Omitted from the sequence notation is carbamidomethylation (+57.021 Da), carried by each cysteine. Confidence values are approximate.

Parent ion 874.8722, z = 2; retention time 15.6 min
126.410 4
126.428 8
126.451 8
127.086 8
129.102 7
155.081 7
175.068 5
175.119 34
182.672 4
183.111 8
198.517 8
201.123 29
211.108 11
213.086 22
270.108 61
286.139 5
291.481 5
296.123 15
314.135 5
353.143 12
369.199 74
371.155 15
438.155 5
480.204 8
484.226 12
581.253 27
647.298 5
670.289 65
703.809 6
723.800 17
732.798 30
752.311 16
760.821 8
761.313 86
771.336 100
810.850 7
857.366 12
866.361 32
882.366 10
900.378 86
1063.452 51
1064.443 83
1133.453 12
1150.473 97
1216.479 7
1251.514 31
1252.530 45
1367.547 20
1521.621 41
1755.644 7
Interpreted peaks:
| m/z | ion |
|---|---|
| 175.119 | y1 |
| 369.199 | y3 |
| 484.226 | y4 |
| 670.289 | y6 |
| 771.336 | y7 |
| 900.378 | y8 |
| 1063.452 | y9 |
| 1150.473 | y10 |
| 1251.514 | y11 |
| 760.821 | y14++ |
| 286.139 | b3 |
| 882.366 | y8-H2O |
| 1133.453 | y10-NH3 |
| 211.108 | b2-H2O |
| 480.204 | b5-H2O |
| 581.253 | b6-H2O |
| 201.123 | a2 |
| 866.361 | p-NH3++ |
| 127.086 | GP-CO internal |
| 155.081 | GP internal |
| 213.086 | PD internal |
| 270.108 | GPD internal |
| 296.123 | PDT-H2O internal |
| 314.135 | PDT internal |
| 371.155 | GPDT internal |
Suggested sequence: EVGPDTSYETGEN[+0.9840]GHR
How sure: 0.99
Mods: deamidation on N13
Formula: C71H105N21O31
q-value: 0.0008
Protein: Vacuolar protein sorting-associated protein 74 (SMACR_06423, A0A8S8ZB88)
Protein positions: 35-50
Stretches of unproven order: E1-V2, P4-D5, G11-E12, G14-H15

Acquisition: Species of origin: Sordaria macrospora. Recorded for this sample: strain: R19027 (wild type); genotype: wild type; genome: PRJNA391581; material: mycelium; time: 7 days; medium: BMM liquid medium; method: trypsin digestion, pH 8. The protease here was trypsin.